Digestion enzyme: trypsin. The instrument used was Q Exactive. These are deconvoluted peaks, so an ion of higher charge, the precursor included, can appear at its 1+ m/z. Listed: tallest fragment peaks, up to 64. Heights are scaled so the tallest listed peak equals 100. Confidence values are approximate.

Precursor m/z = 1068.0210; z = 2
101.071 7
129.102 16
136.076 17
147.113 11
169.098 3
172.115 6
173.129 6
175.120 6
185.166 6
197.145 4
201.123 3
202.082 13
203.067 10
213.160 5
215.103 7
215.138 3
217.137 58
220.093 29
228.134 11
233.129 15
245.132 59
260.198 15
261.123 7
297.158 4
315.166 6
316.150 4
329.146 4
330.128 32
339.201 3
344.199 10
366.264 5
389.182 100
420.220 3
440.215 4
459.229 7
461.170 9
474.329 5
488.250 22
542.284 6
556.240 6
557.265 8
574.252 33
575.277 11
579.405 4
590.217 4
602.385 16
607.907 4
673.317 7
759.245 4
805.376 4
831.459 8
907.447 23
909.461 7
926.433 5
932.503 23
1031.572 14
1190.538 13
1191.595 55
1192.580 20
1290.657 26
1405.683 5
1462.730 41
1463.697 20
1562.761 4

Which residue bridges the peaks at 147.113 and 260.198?
With a residue mass of 113.084, leucine or isoleucine (L/I) matches the gap of 113.085.

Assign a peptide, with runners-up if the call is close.
MLVDDVGDVC[Carbamidomethyl]VTNDGATILK
ID confidence: firm

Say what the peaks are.
147.11 [y1 +K] | 260.20 [y2 +L] | 474.33 [y4 +TI] | 602.39 [y6 +GA] | 831.46 [y8 +ND] | 932.50 [y9 +T] | 1031.57 [y10 +V] | 1191.60 [y11 +C[Carbamidomethyl]] | 1290.66 [y12 +V] | 1405.68 [y13 +D] | 1462.73 [y14 +G] | 245.13 [b2 +ML] | 344.20 [b3 +V] | 459.23 [b4 +D] | 574.25 [b5 +D] | 673.32 [b6 +V] | 129.10 [y1-H2O] | 556.24 [b5-H2O] | 926.43 [b9-H2O] | 217.14 [a2] | 173.13 [int VT-CO] | 185.17 [int LV-CO] | 201.12 [int VT] | 213.16 [int LV] | 215.10 [int VD] | 215.14 [int TI] | 297.16 [int VTN-H2O] | 315.17 [int VTN] | 330.13 [int VDD]

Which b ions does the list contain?
b2, b3, b4, b5 and b6.

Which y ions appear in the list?
y1, y2, y4, y6, y8, y9, y10, y11, y12, y13 and y14.

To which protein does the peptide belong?
T-complex protein 1 subunit alpha (Tb11.01.8510, Q381B0), residues 1 to 20.

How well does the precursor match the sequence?
Calc. m/z 1068.0216, error -0.5 ppm.